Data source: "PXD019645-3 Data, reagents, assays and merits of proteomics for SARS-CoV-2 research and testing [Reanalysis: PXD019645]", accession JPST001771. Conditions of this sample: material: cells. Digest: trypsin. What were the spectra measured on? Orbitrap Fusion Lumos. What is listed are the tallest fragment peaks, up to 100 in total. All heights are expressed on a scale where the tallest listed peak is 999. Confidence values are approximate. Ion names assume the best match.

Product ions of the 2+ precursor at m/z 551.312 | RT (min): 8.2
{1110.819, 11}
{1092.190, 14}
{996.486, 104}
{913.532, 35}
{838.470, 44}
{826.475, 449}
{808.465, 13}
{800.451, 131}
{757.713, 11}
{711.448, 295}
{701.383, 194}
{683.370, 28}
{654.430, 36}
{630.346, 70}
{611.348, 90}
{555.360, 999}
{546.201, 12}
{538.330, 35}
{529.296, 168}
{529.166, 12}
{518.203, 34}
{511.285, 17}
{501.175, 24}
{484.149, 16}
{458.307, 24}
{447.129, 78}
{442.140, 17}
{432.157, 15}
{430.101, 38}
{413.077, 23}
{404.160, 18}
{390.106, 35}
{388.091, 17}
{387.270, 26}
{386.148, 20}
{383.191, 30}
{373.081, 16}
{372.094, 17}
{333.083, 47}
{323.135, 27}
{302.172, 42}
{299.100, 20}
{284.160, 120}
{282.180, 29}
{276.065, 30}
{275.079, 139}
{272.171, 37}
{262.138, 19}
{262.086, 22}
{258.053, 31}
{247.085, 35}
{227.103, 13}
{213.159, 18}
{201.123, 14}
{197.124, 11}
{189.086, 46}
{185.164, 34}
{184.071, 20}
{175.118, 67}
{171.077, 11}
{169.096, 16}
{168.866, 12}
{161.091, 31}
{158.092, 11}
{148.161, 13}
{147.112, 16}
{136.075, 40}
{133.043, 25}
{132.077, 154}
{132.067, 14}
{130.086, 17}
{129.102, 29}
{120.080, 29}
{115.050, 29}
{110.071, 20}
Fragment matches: y1-H2O = 129.102; y1-NH3 = 130.086; y1 = 147.112; a2 = 161.091; b2-H2O = 171.077; b2 = 189.086; y2 = 262.138; b3-H2O = 284.160; b3 = 302.172; int. PGID = 383.191; y5-H2O = 511.285; y5 = 529.296; y6 = 630.346; y7-H2O = 683.370; y7 = 701.383; y8 = 800.451; y9 = 913.532
Best match: TSLVATPGIDK, probability 0.99
Bonds covered: 7 of 10; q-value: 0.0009; Observed mass: 1100.609 Da